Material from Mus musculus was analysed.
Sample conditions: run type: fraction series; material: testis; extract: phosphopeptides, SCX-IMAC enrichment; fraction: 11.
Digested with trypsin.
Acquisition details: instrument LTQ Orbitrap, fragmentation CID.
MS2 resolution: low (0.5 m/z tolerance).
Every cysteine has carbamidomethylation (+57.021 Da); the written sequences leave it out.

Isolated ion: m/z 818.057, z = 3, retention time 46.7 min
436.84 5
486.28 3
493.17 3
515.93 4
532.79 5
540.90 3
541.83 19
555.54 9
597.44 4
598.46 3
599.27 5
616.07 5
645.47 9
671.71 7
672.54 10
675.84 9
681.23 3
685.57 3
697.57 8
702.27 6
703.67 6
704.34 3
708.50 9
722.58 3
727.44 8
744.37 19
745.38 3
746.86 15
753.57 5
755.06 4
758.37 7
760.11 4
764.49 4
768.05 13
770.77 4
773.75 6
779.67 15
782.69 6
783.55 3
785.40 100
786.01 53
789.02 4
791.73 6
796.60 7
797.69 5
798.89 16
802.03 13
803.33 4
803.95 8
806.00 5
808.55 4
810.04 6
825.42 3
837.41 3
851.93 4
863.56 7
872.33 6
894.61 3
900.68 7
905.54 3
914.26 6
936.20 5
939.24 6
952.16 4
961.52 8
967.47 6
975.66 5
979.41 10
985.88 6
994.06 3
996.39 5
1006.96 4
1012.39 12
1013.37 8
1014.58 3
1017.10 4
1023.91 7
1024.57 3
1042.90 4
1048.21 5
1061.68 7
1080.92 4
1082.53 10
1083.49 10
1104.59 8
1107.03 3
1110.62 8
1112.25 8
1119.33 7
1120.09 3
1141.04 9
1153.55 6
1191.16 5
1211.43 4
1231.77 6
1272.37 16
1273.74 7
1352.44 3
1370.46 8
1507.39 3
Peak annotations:
| m/z | ion |
|---|---|
| 744.37 | y7 |
| 1082.53 | y10 |
| 541.83 | y10 2+ |
| 708.50 | y19 3+ |
| 746.86 | y20 3+ |
| 486.28 | b4 |
| 825.42 | b7 |
| 1370.46 | b12 |
| 645.47 | b18 3+ |
| 1012.39 | b10-H3PO4 |
| 1104.59 | b21-H3PO4 2+ |
| 727.44 | b7-H3PO4 or y7-NH3 |
| 1110.62 | y20-H2O 2+ or b10 |
| 785.40 | prec-H3PO4 3+ |
| 745.38 | y7 iso1 |
| 1013.37 | b10-H3PO4 iso1 |
Top hit: TLDRS[+79.9663]GDLGDMEPLKGAPLMQK [90%]; else T[+79.9663]LDRSGDLGDMEPLKGAPLMQK [5%]
Too few site-determining ions to place the modification firmly.
Chemical formula: C100H171N28O37PS2 | Explained intensity: 31% | Bond coverage: 7 of 21 | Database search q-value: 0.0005 | From protein: Catenin delta-1 (Ctnnd1, P30999) | Position in protein: 916-937 | Species: Mus musculus | Neutral mass: 2451.149 Da | Residues the ladder does not order: T1-L2, S5-D7, L8-E12, P13-K15, G16-P18, L19-K22